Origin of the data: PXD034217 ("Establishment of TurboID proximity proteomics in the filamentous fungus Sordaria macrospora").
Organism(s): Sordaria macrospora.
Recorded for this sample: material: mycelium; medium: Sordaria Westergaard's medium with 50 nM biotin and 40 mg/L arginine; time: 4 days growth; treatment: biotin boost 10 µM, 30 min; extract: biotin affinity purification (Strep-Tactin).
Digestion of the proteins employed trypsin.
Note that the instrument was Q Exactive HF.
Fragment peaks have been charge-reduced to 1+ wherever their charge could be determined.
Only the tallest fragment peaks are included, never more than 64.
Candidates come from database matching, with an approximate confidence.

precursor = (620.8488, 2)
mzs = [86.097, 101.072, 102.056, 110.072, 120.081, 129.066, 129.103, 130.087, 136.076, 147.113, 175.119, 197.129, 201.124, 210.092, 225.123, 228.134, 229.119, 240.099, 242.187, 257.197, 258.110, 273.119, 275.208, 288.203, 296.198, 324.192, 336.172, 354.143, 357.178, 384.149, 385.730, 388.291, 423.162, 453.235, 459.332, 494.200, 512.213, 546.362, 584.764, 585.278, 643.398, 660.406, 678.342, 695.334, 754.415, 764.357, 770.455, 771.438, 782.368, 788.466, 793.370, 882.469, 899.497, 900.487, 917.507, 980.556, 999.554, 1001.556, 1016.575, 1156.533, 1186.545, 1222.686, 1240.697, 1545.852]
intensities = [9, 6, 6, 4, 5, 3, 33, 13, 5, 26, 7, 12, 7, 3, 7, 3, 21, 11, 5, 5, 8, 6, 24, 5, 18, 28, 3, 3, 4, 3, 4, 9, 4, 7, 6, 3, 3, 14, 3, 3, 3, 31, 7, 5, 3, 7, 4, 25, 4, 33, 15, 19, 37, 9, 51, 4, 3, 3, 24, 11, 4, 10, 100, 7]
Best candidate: (pyro)-QLVEQNSALKK - 99%
Modifications: cyclisation to pyroglutamate on the N-terminus | Formula: C54H93N15O18 | Calculated monoisotopic mass: 1239.6823 Da | Precursor error: +0.6 ppm | Intensity explained: 81% | Backbone bonds with an ion: 9 of 10 | Protein match: Kinesin-like protein (SMACR_04781, A0A8S9A8R2) | Order taken from the database: Q1-L2
Labelled peaks:
1240.697: precursor
917.507: y8
899.497: y8-H2O
129.103: y1-H2O
788.466: y7
660.406: y6
324.192: b3
147.113: y1
771.438: y7-NH3
275.208: y2
1016.575: y9
229.119: int(VE)
296.198: a3
546.362: y5
130.087: y1-NH3
197.129: a2
240.099: int(EQ-H2O)
388.291: y3
900.487: y8-NH3
86.097: immonium L/I
258.110: int(EQ)
225.123: b2
201.124: int(VE-CO)
453.235: b4
764.357: b7-H2O
459.332: y4
101.072: immonium Q
273.119: int(NSA)
102.056: immonium E
242.187: int(LK)
257.197: y2-H2O
695.334: b6
357.178: int(VEQ)
782.368: b7
770.455: y7-H2O
385.730: y7-H2O(2+)
999.554: y9-NH3